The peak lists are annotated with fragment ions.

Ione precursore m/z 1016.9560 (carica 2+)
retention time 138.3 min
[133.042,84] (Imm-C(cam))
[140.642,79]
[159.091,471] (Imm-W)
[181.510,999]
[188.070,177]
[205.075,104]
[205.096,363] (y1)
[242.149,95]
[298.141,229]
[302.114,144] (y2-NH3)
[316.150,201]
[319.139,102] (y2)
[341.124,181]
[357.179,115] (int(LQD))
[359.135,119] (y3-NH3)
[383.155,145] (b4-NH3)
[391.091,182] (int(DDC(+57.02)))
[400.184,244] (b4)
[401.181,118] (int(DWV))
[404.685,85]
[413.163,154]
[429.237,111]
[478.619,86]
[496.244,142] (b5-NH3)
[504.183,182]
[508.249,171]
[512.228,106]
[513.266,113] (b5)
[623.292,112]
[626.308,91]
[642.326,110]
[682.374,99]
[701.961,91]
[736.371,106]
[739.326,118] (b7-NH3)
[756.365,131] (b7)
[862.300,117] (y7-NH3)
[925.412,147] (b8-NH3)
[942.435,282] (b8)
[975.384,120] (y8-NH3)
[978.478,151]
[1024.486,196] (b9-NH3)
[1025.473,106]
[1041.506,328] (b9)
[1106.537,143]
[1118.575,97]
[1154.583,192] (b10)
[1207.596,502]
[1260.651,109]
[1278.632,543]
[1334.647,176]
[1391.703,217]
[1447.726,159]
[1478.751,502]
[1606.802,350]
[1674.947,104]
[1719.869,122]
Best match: QDGVLQDWVIDDC(+57.02)IGNW - confident, 99%
Modified residues: carbamidomethylation on C13
Chemical formula: C89H129N23O30S
Monoisotopic mass: 2031.8996 Da
Share of listed intensity explained: 37%
Backbone bonds with an ion: 8 of 16
Measured neutral mass: 2031.897 Da
Residues the ladder does not order: Q1-V4, Q6-D7, D11-G15

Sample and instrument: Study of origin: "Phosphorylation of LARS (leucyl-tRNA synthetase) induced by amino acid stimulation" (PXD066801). Organism of origin: Homo sapiens. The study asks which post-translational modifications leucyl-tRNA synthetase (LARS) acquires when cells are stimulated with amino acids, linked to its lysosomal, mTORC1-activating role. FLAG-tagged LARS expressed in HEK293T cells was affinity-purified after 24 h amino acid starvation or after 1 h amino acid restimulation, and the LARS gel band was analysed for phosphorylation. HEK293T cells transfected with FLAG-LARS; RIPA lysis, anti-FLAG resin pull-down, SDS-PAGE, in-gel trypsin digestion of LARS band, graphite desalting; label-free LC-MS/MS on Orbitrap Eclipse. Conditions of this sample: strain: HEK293T; material: cells; genotype: overexpression of FLAG-tagged LARS; extract: anti-FLAG affinity purification, in-gel digest of LARS band. Digest: trypsin. The measurements were made on Orbitrap Eclipse.